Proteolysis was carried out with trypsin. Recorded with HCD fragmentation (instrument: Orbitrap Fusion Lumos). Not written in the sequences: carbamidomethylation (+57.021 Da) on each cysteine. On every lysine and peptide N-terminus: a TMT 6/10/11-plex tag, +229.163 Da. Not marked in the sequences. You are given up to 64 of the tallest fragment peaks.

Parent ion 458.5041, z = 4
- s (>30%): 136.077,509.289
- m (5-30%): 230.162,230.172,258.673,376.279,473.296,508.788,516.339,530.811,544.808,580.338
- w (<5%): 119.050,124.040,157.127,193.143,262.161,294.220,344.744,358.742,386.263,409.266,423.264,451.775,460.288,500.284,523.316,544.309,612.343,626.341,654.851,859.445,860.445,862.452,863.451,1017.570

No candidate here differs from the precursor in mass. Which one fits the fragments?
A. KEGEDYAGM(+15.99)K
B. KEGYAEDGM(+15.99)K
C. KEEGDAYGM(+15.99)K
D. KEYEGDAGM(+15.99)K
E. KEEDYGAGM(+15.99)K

It's C: KEEGDAYGM(+15.99)K. b and y ion matches: 11 for A, 8 for B, 13 for C, 8 for D and 9 for E.

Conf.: firm, 99%
Ions assigned: 136.077 -> immonium Y | 230.162 -> y2-64^2 | 230.172 -> whole tag | 262.161 -> y2^2 | 294.220 -> b1^2 | 358.742 -> b2^2 | 376.279 -> y1 | 423.264 -> b3^2 | 451.775 -> b4^2 | 500.284 -> b5-18^2 | 509.289 -> b5^2 | 516.339 -> y3-64 | 523.316 -> y2 | 544.808 -> b6^2 | 580.338 -> y3 | 626.341 -> b7^2 | 654.851 -> b8^2 | 1017.570 -> b5